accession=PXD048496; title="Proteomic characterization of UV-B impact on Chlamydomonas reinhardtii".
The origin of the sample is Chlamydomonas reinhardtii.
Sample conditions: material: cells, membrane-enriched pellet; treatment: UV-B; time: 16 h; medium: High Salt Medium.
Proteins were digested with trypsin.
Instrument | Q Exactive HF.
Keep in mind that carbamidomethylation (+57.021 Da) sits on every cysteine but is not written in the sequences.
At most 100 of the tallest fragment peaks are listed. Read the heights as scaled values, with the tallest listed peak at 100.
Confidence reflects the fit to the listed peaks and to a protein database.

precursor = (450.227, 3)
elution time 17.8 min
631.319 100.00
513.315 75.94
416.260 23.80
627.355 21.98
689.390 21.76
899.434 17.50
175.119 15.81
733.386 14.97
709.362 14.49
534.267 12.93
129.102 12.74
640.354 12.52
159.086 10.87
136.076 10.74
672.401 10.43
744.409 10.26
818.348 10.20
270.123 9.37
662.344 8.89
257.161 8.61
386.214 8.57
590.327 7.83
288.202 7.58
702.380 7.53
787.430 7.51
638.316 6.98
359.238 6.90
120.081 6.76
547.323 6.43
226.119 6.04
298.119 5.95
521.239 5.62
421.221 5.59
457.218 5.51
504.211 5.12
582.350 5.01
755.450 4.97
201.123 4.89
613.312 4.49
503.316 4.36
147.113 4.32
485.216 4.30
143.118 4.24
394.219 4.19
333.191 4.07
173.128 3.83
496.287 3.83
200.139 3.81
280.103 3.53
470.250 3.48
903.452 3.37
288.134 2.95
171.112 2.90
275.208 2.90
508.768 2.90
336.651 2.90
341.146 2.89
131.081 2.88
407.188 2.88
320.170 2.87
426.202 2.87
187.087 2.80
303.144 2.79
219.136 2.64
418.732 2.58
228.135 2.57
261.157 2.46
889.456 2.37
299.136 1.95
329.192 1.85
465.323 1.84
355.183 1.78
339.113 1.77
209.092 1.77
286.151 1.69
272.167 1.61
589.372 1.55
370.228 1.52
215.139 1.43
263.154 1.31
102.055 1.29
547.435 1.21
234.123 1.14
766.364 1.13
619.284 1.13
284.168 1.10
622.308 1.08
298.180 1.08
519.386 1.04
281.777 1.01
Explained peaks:
a1	102.055
immonium Y	136.076
y1	175.119
int PGA	226.119
y5++	257.161
a2	288.134
y2	288.202
b2-H2O	298.119
y3	359.238
int YDK	407.188
y4	416.260
y5-NH3	496.287
y5	513.315
y6	627.355
y7	755.450
b6-H2O	818.348
Suggested sequence: EWYDKNPGAIR
Estimated probability: 0.99
Could also be: none found
Mods: none; Formula: C61H89N17O18; Bonds covered: 7 of 10; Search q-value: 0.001; Source protein: Uncharacterized protein (CHLRE_14g630847v5, A8IUU3); Residues: 236-246; Observed mass: 1347.659 Da; Order taken from the database: E1-D4